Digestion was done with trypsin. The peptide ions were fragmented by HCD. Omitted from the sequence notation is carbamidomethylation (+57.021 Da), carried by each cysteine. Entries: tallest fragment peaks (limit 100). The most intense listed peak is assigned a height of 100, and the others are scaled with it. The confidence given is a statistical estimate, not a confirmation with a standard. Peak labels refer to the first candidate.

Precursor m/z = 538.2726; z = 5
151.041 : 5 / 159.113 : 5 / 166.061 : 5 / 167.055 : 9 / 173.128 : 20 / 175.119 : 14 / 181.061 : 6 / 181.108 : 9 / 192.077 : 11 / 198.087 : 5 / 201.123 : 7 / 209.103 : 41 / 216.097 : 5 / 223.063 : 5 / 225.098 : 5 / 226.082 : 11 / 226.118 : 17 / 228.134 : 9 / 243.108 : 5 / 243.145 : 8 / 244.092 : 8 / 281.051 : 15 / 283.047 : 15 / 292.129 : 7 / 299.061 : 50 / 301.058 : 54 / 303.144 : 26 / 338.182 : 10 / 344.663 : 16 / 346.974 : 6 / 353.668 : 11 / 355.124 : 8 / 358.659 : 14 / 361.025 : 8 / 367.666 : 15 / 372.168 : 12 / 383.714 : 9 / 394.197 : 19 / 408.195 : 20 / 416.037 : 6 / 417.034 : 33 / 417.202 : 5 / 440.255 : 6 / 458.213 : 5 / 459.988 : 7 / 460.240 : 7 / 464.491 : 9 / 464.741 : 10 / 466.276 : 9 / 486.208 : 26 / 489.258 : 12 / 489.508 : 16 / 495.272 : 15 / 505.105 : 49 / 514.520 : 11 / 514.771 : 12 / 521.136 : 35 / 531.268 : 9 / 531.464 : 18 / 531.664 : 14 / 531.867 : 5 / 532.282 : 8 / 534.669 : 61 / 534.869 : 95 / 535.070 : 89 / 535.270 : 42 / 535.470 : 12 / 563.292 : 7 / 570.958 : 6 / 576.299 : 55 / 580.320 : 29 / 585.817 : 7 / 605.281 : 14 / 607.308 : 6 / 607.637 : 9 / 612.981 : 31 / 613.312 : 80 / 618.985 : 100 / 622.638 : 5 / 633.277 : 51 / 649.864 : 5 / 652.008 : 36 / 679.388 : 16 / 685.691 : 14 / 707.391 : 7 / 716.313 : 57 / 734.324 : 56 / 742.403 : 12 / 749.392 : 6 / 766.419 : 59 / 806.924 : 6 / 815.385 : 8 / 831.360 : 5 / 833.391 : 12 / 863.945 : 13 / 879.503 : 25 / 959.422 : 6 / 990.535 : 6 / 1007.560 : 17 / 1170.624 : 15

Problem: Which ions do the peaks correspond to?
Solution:
  173.128 int TV-28
  175.119 y1
  181.108 a2
  201.123 int TV
  209.103 b2
  216.097 int NE-28
  226.082 int NE-18
  228.134 int VQ
  243.108 int QN
  243.145 int NK
  244.092 int NE
  292.129 int YQ
  338.182 y2
  358.659 b7-18(2+)
  367.666 b7(2+)
  372.168 b3
  383.714 y6(2+)
  408.195 b8-18(2+)
  417.202 b8(2+)
  440.255 y7(2+)
  458.213 a5
  466.276 y3
  486.208 b5
  495.272 y12(3+)
  534.669 parent-18(5+)
  534.869 parent-17(5+)
  535.070 parent-17(5+) isotope
  535.270 parent-17(5+) 2nd isotope
  535.470 parent-17(5+) 3rd isotope
  563.292 y4-17
  576.299 y14(3+)
  580.320 y4
  585.817 y9(2+)
  605.281 a6
  618.985 y15(3+)
  633.277 b6
  649.864 y10(2+)
  652.008 y16(3+)
  679.388 y5
  685.691 y17(3+)
  716.313 b7-18
  734.324 b7
  742.403 y12(2+)
  749.392 y6-17
  766.419 y6
  806.924 y13(2+)
  815.385 b8-18
  833.391 b8
  863.945 y14(2+)
  879.503 y7
  990.535 y8-17
  1007.560 y8
  1170.624 y9

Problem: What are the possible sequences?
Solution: AHYGGFTVQNEANKYQISVNKYR 99%

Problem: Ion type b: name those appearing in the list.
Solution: b2, b3, b5, b6, b7 and b8.

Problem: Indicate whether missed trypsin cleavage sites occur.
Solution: The count is 2, after K14 and K21.